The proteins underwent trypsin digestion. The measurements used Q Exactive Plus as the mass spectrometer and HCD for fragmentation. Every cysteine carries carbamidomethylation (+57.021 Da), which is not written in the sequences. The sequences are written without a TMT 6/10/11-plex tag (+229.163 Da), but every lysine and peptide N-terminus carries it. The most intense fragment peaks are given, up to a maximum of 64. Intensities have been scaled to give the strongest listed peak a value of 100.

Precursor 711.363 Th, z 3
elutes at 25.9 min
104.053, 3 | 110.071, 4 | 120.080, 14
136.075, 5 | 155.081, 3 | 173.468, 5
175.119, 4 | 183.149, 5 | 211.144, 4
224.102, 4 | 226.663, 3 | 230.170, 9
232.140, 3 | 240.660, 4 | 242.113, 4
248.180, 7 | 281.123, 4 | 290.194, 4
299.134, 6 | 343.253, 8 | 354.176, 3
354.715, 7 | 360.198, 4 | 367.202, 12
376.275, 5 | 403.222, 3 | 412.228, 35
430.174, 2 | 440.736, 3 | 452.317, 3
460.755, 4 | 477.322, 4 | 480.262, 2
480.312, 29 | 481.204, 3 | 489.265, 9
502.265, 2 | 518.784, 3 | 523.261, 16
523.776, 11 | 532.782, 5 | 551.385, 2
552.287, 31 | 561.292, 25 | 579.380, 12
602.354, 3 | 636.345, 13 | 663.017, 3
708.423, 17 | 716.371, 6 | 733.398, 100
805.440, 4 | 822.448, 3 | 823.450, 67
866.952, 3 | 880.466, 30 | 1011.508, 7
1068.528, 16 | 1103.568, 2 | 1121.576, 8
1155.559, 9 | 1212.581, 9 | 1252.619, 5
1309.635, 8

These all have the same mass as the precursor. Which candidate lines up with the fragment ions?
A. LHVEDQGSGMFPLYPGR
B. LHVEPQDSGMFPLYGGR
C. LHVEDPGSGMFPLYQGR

C fits best.

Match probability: 99%
Identified fragments: 104.05 (M immonium) | 110.07 (H immonium) | 120.08 (F immonium) | 136.08 (Y immonium) | 155.08 (int. PG) | 175.12 (y1) | 183.15 (int. PL-CO) | 211.14 (int. PL) | 224.10 (int. PGS-H2O) | 230.17 (tag ion) | 232.14 (y2) | 240.66 (b2++) | 242.11 (int. PGS) | 290.19 (b3++) | 299.13 (int. PGSG) | 343.25 (b1) | 354.72 (b4++) | 360.20 (y3) | 367.20 (y6++) | 403.22 (b5-H2O++) | 412.23 (b5++) | 430.17 (int. PGSGM) | 440.74 (y7++) | 452.32 (a2) | 460.76 (b6++) | 480.26 (b7-H2O++) | 480.31 (b2) | 481.20 (int. HVED) | 489.27 (b7++) | 502.27 (int. PLYQ) | 523.26 (y4) | 523.78 (b8-H2O++) | 532.78 (b8++) | 551.39 (a3) | 552.29 (b9-H2O++) | 561.29 (b9++) | 579.38 (b3) | 636.35 (y5) | 708.42 (b4) | 716.37 (y6-NH3) | 733.40 (y6) | 805.44 (b5-H2O) | 823.45 (b5) | 880.47 (y7) | 1011.51 (y8) | 1068.53 (y9) | 1103.57 (b9-H2O) | 1121.58 (b9) | 1155.56 (y10) | 1212.58 (y11) | 1252.62 (b10) | 1309.64 (y12)